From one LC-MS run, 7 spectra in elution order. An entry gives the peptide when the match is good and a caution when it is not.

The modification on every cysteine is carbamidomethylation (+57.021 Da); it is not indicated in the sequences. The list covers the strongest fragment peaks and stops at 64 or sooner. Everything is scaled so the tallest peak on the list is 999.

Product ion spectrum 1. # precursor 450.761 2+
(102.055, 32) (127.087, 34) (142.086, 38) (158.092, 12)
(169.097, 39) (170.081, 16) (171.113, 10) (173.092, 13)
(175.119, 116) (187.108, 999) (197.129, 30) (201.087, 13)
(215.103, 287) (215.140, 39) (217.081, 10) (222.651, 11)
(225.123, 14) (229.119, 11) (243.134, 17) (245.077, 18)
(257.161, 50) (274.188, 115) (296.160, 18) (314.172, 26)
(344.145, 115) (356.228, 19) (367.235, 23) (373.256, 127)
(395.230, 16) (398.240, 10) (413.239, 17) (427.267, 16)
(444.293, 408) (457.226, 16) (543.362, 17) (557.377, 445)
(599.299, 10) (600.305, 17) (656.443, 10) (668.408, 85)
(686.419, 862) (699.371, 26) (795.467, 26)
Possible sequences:
* DVELAVVR, secure
Peak labels: [(102.055, "immonium E"), (158.092, "y1-NH3+"), (171.113, "internal-AV"), (175.119, "y1+"), (187.108, "a2+"), (215.103, "b2+"), (215.140, "internal-EL-CO"), (222.651, "y4++"), (225.123, "internal-EL-H2O"), (229.119, "internal-VE"), (243.134, "internal-EL"), (257.161, "y2-NH3+"), (274.188, "y2+"), (296.160, "internal-ELA-H2O"), (314.172, "internal-ELA"), (344.145, "b3+"), (356.228, "y3-NH3+"), (373.256, "y3+"), (413.239, "internal-VELA"), (427.267, "y4-NH3+"), (444.293, "y4+"), (457.226, "b4+"), (557.377, "y5+"), (668.408, "y6-H2O+"), (686.419, "y6+")]

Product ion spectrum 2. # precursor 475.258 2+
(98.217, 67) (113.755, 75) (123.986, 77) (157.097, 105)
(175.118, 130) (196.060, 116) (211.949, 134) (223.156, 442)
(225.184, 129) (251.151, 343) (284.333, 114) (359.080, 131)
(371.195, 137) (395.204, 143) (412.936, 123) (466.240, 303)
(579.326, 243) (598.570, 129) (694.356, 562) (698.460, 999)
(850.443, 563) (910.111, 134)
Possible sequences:
* VGVDIAGYR, secure
Peak labels: [(157.097, "b2+"), (175.118, "y1+"), (371.195, "b4+"), (395.204, "y3+"), (466.240, "y4+"), (579.326, "y5+"), (694.356, "y6+"), (850.443, "y8+")]

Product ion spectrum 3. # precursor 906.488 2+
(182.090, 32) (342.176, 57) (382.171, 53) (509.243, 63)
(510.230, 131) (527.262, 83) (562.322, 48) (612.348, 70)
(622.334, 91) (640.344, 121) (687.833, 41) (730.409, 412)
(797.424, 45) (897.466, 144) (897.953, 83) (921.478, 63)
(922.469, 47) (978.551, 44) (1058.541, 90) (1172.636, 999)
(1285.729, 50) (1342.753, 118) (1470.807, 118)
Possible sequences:
* QAAAGAGIPMTIPATTVNK, probable
Peak labels: [(182.090, "b2-H2O+"), (342.176, "b4+"), (382.171, "b5-NH3+"), (509.243, "b7-H2O+"), (510.230, "b7-NH3+"), (527.262, "b7+"), (562.322, "y5+"), (612.348, "a8+"), (622.334, "b8-H2O+"), (640.344, "b8+"), (730.409, "y7+"), (897.466, "p-H2O++"), (1058.541, "y10-NH3+"), (1172.636, "y11+"), (1285.729, "y12+"), (1342.753, "y13+"), (1470.807, "y15+")]

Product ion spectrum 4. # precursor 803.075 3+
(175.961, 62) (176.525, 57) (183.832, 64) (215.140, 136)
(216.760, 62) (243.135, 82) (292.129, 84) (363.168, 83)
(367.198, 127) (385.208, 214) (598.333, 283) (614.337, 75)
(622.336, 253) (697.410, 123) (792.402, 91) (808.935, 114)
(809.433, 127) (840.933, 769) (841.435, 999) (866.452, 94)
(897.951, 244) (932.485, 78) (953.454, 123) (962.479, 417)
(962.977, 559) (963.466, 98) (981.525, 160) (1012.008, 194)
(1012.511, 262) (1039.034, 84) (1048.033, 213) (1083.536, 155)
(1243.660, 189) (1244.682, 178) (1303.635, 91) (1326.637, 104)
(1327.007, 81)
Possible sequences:
* ELAAVENPGGELM[Oxidation]VHFVPGPATR, probable
Peak labels: [(215.140, "a2+"), (243.135, "b2+"), (367.198, "b4-H2O+"), (385.208, "b4+"), (598.333, "y6+"), (697.410, "y7+"), (792.402, "y15++"), (808.935, "y16-CH4SO++"), (809.433, "y16-CH4SO++ M+1"), (840.933, "y16++"), (841.435, "y16++ M+1"), (897.951, "y17++"), (953.454, "y18-H2O++"), (962.479, "y18++"), (962.977, "y18++ M+1"), (981.525, "y9+"), (1012.008, "y19++"), (1012.511, "y19++ M+1")]

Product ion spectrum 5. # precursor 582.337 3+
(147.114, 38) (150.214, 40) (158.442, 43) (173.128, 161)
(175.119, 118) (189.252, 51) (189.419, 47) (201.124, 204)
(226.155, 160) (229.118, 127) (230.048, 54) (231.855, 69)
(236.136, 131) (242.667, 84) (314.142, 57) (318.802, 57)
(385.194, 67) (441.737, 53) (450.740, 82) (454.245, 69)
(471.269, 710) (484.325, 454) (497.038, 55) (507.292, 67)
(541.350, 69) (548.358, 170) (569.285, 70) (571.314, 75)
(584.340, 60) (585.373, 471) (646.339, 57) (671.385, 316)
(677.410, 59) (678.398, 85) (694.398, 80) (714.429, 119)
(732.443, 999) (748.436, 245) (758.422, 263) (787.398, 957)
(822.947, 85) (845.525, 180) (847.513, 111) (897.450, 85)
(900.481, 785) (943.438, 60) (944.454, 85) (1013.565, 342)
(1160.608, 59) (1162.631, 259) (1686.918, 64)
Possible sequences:
* [Gln->pyro-Glu]-QLLSLPPLSVGSPQGLR, uncertain
Peak labels: [(175.119, "y1+"), (441.737, "y9-H2O++"), (450.740, "y9++"), (507.292, "y10++"), (714.429, "b7-H2O+"), (732.443, "b7+"), (845.525, "b8+"), (900.481, "y9+"), (1013.565, "y10+")]

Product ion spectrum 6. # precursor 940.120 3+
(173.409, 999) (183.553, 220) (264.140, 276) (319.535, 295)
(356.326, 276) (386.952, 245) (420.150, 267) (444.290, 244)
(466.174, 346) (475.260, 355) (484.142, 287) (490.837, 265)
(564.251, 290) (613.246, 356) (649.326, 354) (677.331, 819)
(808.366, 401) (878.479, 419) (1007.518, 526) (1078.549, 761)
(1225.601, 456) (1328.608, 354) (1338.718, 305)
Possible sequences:
* FVSTDVVDETSVSNLM[Oxidation]AEASEFGVIR, uncertain
Peak labels: [(444.290, "y4+"), (649.326, "b6+"), (878.479, "y8+"), (1007.518, "y9+"), (1078.549, "y10+"), (1225.601, "y11+")]

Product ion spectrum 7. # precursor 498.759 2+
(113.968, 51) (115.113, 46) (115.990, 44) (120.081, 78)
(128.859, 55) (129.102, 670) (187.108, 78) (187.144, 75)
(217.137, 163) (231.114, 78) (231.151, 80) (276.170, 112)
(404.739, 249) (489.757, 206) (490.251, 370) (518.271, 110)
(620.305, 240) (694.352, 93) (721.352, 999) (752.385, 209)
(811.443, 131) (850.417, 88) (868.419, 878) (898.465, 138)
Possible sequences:
* KFTGSETAR, probable
Peak labels: [(120.081, "immonium F"), (276.170, "b2+"), (489.757, "p-H2O++"), (490.251, "p-NH3++"), (620.305, "y6+"), (721.352, "y7+"), (850.417, "y8-H2O+"), (868.419, "y8+")]

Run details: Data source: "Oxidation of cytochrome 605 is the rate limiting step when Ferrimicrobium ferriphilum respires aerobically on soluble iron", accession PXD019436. The sample under study is from Ferrimicrobium acidiphilum DSM 19497. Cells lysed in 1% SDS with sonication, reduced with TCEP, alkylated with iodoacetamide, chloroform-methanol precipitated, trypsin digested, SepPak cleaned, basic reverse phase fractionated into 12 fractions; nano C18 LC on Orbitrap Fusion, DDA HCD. Digested with trypsin. The instrument was Orbitrap Fusion, and the fragmentation method was HCD.